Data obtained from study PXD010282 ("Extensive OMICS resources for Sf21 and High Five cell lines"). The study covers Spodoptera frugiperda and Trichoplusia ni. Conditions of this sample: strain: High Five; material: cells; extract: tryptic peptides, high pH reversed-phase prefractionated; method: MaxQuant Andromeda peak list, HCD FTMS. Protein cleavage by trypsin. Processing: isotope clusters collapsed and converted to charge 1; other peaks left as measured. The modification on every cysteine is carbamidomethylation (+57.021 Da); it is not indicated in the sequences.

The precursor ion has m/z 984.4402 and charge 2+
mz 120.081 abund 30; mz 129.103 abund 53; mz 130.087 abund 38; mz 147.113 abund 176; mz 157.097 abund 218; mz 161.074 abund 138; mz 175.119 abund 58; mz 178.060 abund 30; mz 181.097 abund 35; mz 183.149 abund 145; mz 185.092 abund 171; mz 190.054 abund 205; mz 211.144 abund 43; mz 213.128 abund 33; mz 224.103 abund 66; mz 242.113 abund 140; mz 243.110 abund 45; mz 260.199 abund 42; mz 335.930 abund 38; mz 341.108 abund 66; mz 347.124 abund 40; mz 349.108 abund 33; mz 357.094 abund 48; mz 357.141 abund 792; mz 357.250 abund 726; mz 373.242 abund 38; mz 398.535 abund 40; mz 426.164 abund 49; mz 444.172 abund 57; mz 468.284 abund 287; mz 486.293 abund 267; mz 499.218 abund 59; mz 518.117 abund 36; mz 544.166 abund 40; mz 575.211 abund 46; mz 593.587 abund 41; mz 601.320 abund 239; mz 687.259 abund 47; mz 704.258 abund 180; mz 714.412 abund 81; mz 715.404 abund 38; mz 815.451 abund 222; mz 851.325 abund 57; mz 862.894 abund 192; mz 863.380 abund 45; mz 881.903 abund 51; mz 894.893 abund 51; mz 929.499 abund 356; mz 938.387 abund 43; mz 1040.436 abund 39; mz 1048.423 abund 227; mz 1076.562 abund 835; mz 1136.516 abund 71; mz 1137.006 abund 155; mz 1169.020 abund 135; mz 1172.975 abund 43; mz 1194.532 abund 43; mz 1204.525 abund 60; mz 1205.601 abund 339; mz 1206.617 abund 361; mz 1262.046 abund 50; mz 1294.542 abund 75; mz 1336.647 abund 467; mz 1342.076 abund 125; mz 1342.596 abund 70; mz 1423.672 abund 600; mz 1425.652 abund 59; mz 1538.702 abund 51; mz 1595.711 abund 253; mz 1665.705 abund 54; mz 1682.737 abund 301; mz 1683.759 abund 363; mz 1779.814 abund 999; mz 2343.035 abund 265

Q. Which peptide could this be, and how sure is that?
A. GMPSGDSMEFNTLDEPIK (0.99)

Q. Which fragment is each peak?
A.
120.08 → imm(F)
129.10 → y1-H2O
130.09 → y1-NH3
147.11 → y1
157.10 → internal PS-CO
161.07 → a2
183.15 → internal PI-CO
185.09 → internal PS
211.14 → internal PI
224.10 → internal PSG-H2O
242.11 → internal PSG
260.20 → y2
357.14 → internal PSGD
357.25 → y3
444.17 → internal PSGDS
468.28 → y4-H2O
486.29 → y4
575.21 → internal PSGDSM
601.32 → y5
714.41 → y6
815.45 → y7
881.90 → y16-NH3^2
929.50 → y8
1076.56 → y9
1205.60 → y10
1336.65 → y11
1423.67 → y12
1538.70 → y13
1595.71 → y14
1779.81 → y16

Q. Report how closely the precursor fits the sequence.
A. Referenced to the computed m/z of 984.4399, the error is +0.3 ppm.

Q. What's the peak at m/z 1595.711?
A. The annotation at m/z 1595.711 is y14, which stands for the last 14 residues (GDSMEFNTLDEPIK), charge 1+.